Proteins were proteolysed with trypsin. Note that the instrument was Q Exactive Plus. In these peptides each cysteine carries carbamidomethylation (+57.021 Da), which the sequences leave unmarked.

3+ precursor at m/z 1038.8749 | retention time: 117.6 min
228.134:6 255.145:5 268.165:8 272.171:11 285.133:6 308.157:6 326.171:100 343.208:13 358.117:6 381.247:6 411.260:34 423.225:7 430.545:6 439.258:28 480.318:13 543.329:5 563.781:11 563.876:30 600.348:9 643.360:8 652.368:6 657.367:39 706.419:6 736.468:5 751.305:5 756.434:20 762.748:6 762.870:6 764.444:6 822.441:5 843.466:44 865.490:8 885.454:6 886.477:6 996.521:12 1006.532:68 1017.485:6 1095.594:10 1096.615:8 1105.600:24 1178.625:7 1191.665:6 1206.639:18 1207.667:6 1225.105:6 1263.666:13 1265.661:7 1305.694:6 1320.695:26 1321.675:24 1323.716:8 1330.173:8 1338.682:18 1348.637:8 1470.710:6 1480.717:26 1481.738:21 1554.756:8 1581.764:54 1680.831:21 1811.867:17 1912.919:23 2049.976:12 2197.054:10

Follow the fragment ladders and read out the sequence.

The precursor ion at m/z 1038.8749 carries charge 3+, so its neutral mass is 3113.603 Da.

y series, C-terminal residue first, counted from water plus a proton (19.018):
y2 272.171: +253.153 = a gap consistent with P + R
y3 343.208: +71.037 = A
y5 543.329: +200.121 = a gap consistent with L/I + S, or T + V
y6 600.348: +57.019 = G
y7 657.367: +57.019 = G
y8 756.434: +99.067 = V
y9 843.466: +87.032 = S
y10 1006.532: +163.066 = Y
y11 1105.600: +99.068 = V
y12 1206.639: +101.039 = T
y13 1263.666: +57.027 = G
y14 1320.695: +57.029 = G
y15 1480.717: +160.022 = C(+57.02)
y16 1581.764: +101.047 = T
y17 1680.831: +99.067 = V
y18 1811.867: +131.036 = M
y19 1912.919: +101.052 = T
y20 2049.976: +137.057 = H
y21 2197.054: +147.078 = F
Gap between the last y ion and the whole peptide (MH+): 917.56 = residues left unassigned

b series, reading in from the N-terminus, initial value a proton (1.007):
b ion 326.171: +325.164 = residues left unassigned
b ion 439.258: +113.087 = L/I
b ion 706.419: +267.161 = residues left unassigned

b 706.419 plus y 2197.054 differs from the neutral mass plus two protons by 212.14 = a gap consistent with L/I + V

These singly charged ions give only part of the sequence: <gap 325.164>L<gap 267.161><gap 212.14>FHTMVTCGGTVYSVGG<gap 200.121>A<gap 253.153>. L is written for L/I.

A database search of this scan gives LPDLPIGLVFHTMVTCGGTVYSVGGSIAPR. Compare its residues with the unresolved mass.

325.164 = LPD (calculated 325.164)
267.161 = PIG (calculated 267.158)
212.14 = LV (calculated 212.152)
200.121 = SI (calculated 200.116)
253.153 = PR (calculated 253.154)
Its calculated mass is 3113.604 Da, and the precursor gives 3113.603.

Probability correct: 99%
Peaks accounted for: {"y2-NH3": 255.145, "internal PIG": 268.165, "y2": 272.171, "internal FH": 285.133, "b3-H2O": 308.157, "b3": 326.171, "y3": 343.208, "internal LPIG": 381.247, "a4": 411.260, "internal PDLP": 423.225, "b4": 439.258, "internal PIGLV": 480.318, "y5": 543.329, "y6": 600.348, "b12-H2O^2": 643.360, "b12^2": 652.368, "y7": 657.367, "b7": 706.419, "y8": 756.434, "y9": 843.466, "y10": 1006.532, "y11": 1105.600, "y12": 1206.639, "y24-NH3^2": 1225.105, "y13": 1263.666, "y14": 1320.695, "b26^2": 1330.173, "y26^2": 1338.682, "y15": 1480.717, "y16": 1581.764, "y17": 1680.831, "y18": 1811.867, "y19": 1912.919, "y20": 2049.976, "y21": 2197.054}